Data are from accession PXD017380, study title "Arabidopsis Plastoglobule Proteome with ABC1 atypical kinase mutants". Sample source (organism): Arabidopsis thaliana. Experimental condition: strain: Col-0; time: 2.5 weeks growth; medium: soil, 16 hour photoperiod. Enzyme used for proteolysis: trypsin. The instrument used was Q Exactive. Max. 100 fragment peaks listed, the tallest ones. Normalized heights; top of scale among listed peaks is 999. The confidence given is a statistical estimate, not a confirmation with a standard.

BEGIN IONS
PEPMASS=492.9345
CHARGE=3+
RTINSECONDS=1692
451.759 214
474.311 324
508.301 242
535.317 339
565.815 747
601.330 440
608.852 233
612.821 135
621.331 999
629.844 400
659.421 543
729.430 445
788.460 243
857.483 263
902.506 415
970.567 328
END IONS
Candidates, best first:
1. AFQDLNEGKIVSR, very high
Calculated monoisotopic mass: 1475.7732 Da; Precursor mass error: +5.7 ppm; Share of listed intensity explained: 65%; Bonds covered: 7 of 12; Measured neutral mass: 1475.782 Da; Residues whose order the peaks leave open: A1-F2, G8-K9, I10-R13
Assignments: 474.311 (y(4)), 659.421 (y(6) +GK), 788.460 (y(7) +E), 902.506 (y(8) +N), 451.759 (y(8) 2+), 508.301 (y(9) 2+ +L), 565.815 (y(10) 2+ +D), 629.844 (y(11) 2+ +Q), 621.331 (y(11)-NH3 2+)